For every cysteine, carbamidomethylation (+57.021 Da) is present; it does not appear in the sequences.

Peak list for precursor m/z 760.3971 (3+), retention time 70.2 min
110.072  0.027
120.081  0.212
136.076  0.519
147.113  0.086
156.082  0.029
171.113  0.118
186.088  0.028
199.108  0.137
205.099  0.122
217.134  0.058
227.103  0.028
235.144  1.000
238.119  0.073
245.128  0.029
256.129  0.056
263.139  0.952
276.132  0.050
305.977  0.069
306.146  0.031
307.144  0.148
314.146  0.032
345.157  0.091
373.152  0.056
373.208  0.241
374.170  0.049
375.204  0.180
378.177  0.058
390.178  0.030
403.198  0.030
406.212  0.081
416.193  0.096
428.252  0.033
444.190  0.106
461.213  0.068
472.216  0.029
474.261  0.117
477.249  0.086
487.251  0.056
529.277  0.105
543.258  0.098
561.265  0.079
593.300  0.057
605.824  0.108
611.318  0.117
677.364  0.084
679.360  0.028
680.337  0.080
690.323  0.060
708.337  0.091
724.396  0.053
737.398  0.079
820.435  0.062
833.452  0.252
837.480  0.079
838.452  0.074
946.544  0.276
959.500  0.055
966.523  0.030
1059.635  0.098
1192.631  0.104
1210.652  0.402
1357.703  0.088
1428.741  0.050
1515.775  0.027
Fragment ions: {"y1": 147.113, "y3": 373.208, "y4": 474.261, "y5": 611.318, "y6": 724.396, "y7": 837.480, "y8": 966.523, "y10": 1210.652, "y10²⁺": 605.824, "y11": 1357.703, "y11²⁺": 679.360, "y12": 1428.741, "y13": 1515.775, "y17²⁺": 959.500, "b2": 263.139, "y5-H2O": 593.300, "y10-H2O": 1192.631, "b2-H2O": 245.128, "a2": 235.144, "int PT-CO": 171.113, "int PT": 199.108, "int PE": 227.103, "int PTG-H2O": 238.119, "int PTG": 256.129, "int TGF": 306.146, "int PFE": 374.170, "int PTGF": 403.198, "int PFEL": 487.251, "int PTGFSA": 561.265, "int PFELLH": 737.398, "H immonium": 110.072, "F immonium": 120.081, "Y immonium": 136.076}
Top hit: VYVPTGFSAFPFELLHTPEK - confident
Modified residues: none | Calculated monoisotopic mass: 2278.1674 Da | Intensity explained: 65% | Bonds covered: 13 of 19 | Protein's organism: Homo sapiens | Residues the ladder does not order: V1-Y2, P4-F7, P11-F12, P18-E19
Apparently also in the isolation window: FGANAILGVSLAVCK [z=2] - b2 205.099, b3 276.132, y2 307.144, b4 390.178, y3 406.212, b5 461.213, y4 477.249, y6 677.364, y8 833.452

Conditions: Source species: Homo sapiens. Recorded for this sample: run type: fraction series; material: kidney cortex biopsy, pooled; fraction: gel slice 14. Digest: trypsin. Data were collected on Q Exactive HF.